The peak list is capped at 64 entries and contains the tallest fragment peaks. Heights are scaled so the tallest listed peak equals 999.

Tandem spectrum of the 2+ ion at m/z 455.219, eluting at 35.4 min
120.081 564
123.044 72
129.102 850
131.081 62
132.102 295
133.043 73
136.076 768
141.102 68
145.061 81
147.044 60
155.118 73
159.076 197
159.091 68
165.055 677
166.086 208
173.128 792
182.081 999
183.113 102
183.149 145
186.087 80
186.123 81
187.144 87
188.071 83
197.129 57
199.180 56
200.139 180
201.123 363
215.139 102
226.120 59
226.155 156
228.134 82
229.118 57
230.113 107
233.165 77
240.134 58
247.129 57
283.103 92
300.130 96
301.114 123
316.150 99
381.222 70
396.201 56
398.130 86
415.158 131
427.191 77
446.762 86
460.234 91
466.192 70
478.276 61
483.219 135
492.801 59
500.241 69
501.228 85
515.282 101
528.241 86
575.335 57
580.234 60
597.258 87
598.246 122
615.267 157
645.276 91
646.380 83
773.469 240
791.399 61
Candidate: SLDGQNIY
Conf.: confident, 99%
Mods: none | Molecular formula: C39H60N10O15 | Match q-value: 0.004 | Source protein: Polypyrimidine tract-binding protein 1 (PTBP1, P26599)
Ions assigned:
* 182.081 = y1
* 201.123 = b2
* 316.150 = b3
* 501.228 = b5
* 615.267 = b6
* 183.113 = b2-H2O
* 483.219 = b5-H2O
* 597.258 = b6-H2O
* 598.246 = b6-NH3
* 173.128 = a2
* 300.130 = int GQN
* 301.114 = int DGQ
* 415.158 = int DGQN
* 136.076 = imm Y

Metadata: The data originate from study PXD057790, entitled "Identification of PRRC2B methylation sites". The biological material was derived from Homo sapiens. The sample: strain: HEK 293T; extract: chymotrypsin digest. enzyme=chymotrypsin. The fragmentation method was HCD, and the measurements were made on Q Exactive.